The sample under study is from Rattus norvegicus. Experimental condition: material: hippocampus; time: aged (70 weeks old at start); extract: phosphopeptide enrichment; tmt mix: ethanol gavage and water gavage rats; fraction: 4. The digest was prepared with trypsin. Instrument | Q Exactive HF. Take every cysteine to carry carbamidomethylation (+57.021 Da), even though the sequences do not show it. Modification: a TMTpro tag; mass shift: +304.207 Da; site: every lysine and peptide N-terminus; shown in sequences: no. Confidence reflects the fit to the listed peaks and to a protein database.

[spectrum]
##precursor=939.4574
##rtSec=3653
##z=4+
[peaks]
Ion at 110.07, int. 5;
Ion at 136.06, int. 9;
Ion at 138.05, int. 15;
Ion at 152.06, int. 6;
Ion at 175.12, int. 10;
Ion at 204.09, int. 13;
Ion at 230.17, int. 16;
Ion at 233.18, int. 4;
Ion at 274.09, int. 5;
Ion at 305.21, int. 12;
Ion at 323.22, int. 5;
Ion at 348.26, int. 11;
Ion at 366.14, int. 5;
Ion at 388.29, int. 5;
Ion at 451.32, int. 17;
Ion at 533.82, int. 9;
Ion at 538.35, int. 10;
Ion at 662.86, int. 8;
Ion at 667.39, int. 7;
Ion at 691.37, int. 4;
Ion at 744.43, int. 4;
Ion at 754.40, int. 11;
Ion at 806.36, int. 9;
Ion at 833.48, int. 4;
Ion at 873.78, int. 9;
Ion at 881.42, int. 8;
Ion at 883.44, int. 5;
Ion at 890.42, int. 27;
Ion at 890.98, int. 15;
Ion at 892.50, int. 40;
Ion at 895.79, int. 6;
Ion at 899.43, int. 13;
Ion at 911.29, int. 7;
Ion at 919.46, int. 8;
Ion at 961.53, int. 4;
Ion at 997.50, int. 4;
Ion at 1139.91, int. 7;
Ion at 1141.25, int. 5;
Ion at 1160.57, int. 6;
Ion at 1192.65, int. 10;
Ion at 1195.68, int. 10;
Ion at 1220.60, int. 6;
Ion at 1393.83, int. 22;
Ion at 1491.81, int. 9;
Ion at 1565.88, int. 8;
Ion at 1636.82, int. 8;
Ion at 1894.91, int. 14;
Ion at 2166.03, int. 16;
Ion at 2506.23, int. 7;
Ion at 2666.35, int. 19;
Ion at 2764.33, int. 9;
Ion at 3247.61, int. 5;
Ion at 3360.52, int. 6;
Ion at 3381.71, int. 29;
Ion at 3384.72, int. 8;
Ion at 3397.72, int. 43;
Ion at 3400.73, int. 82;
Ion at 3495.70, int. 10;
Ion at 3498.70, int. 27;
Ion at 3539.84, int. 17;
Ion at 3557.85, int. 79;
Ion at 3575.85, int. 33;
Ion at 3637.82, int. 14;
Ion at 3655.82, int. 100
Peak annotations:
* 305.21 = cleaved tag
* 451.32 = y1
* 533.82 = b4++
* 538.35 = y2
* 662.86 = b6++
* 667.39 = y3
* 691.37 = b7++
* 754.40 = b9-H3PO4++
* 883.44 = b11-H3PO4++
* 892.50 = y5
* 961.53 = y6-H3PO4
* 997.50 = b13-H3PO4++
* 1195.68 = b5
* 1393.83 = y7-H3PO4
* 1491.81 = y7
* 1565.88 = y9-H3PO4
* 1636.82 = b10-H3PO4
* 1894.91 = b12-H3PO4
* 2166.03 = b15-H3PO4
Possible peptides: {"EKAEEEGGS[+79.9663]EEEVGDKS[+79.9663]PQESK": "99%"}
Modified residues: phosphorylation on S9 and phosphorylation on S17
Chemical formula: C127[13C]28H254N30[15N]8O63P2
Share of listed intensity explained: 23%
Protein: Neurofilament medium polypeptide (Nefm, P12839)
Organism: Rattus norvegicus
Observed mass: 3753.800 Da
Stretches of unproven order: E1-E4, G8-D15, K16-S17, P18-Q19